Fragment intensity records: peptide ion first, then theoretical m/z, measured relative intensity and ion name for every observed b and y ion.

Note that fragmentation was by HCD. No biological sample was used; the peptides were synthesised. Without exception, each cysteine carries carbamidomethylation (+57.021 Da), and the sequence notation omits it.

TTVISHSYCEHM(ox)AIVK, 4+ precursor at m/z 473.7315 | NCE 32
147.113/93 "y1";203.103/72 "b2";246.181/46 "y2";320.177/6 "b6++";357.702/7 "y6++";
359.265/10 "y3";430.302/21 "y4";464.213/39 "y11+++";493.224/52 "y12+++";502.239/13 "y8++";
530.918/59 "y13+++";563.941/30 "y14+++";577.338/16 "y5";583.770/12 "y9++";627.286/52 "y10++";
695.816/43 "y11++";714.397/17 "y6";731.808/6 "b12++";739.332/100 "y12++";795.874/41 "y13++";
843.439/9 "y7";1003.470/12 "y8";1166.533/9 "y9";1253.565/16 "y10"

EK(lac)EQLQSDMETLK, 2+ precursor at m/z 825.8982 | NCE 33
147.113/42 "y1";260.197/12 "y2";330.166/66 "b2";361.245/32 "y3";458.225/28 "b7++";
459.209/24 "b3";587.267/15 "b4";621.328/20 "y5";736.355/18 "y6";823.387/100 "y7";
915.442/13 "b7";951.445/65 "y8";1064.529/60 "y9";1192.588/38 "y10";1321.630/46 "y11"

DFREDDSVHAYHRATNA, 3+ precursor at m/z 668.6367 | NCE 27
520.755/100 "y9++";532.284/20 "y5";551.233/100 "b9++";586.752/60 "b10++";613.805/40 "y11++";
671.318/20 "y12++";778.300/30 "b6";832.406/80 "y7";865.332/20 "b7";903.443/80 "y8";
964.401/80 "b8"

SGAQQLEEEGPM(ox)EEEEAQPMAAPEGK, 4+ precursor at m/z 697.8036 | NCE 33
145.061/9 "b2";147.113/100 "y1";216.098/29 "b3";831.853/68 "y15++";908.890/58 "y17++";
928.456/38 "y9";972.427/23 "b9";999.493/25 "y10";1029.448/20 "b10";1128.535/37 "y11"

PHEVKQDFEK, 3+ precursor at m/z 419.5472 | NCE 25
147.113/28 "y1";235.119/48 "b2";276.155/6 "y2";333.658/6 "y5++";360.195/7 "b6++";
364.162/18 "b3";397.706/7 "y6++";417.709/7 "b7++";423.224/17 "y3";447.240/14 "y7++";
463.230/18 "b4";491.243/7 "b8++";511.761/19 "y8++";538.251/24 "y4";555.764/10 "b9++";
580.291/100 "y9++";591.325/8 "b5";666.309/16 "y5";794.404/8 "y6";893.473/6 "y7";
1022.515/3 "y8"

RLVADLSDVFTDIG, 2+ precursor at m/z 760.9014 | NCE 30
189.123/26 "y2";405.198/4 "y4";435.738/21 "b8++";440.298/10 "b4";485.272/19 "b9++";
555.325/18 "b5";558.806/8 "b10++";609.330/9 "b11++";666.843/3 "b12++";668.409/15 "b6";
755.441/8 "b7";870.468/83 "b8";969.536/100 "b9";1116.605/28 "b10";1217.652/9 "b11";
1332.679/90 "b12"

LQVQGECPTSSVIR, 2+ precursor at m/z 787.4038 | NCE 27
175.119/7 "y1";242.150/100 "b2";288.203/5 "y2";341.218/28 "b3";387.271/3 "y3";
460.237/2 "y8++";469.277/8 "b4";474.303/5 "y4";526.298/3 "b5";561.336/5 "y5";
617.298/12 "y11++";655.341/5 "b6";662.383/2 "y6";666.832/23 "y12++";730.862/4 "y13++";
759.436/42 "y7";815.372/4 "b7";919.467/32 "y8";1048.509/10 "y9";1105.531/56 "y10";
1233.589/34 "y11";1332.658/32 "y12"

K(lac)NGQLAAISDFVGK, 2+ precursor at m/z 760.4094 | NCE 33
147.113/46 "y1";204.134/100 "y2";303.203/23 "y3";315.166/23 "b2";372.188/37 "b3";
836.451/31 "y8";907.488/78 "y9";1020.572/56 "y10"

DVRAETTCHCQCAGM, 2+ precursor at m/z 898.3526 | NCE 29
150.058/2 "y1";278.117/3 "y3";371.204/7 "b3";438.148/17 "y4";442.241/3 "b4";
535.738/7 "b9++";566.206/9 "y5";571.283/14 "b5";615.753/27 "b10++";672.331/10 "b6";
679.782/61 "b11++";726.237/16 "y6";759.798/100 "b12++";773.379/16 "b7";791.305/8 "y13++";
795.316/95 "b13++";823.827/73 "b14++";840.839/87 "y14++";863.296/21 "y7";933.409/25 "b8";
1023.326/9 "y8";1070.468/38 "b9";1124.374/5 "y9";1225.422/7 "y10";1230.499/12 "b10";
1358.558/7 "b11"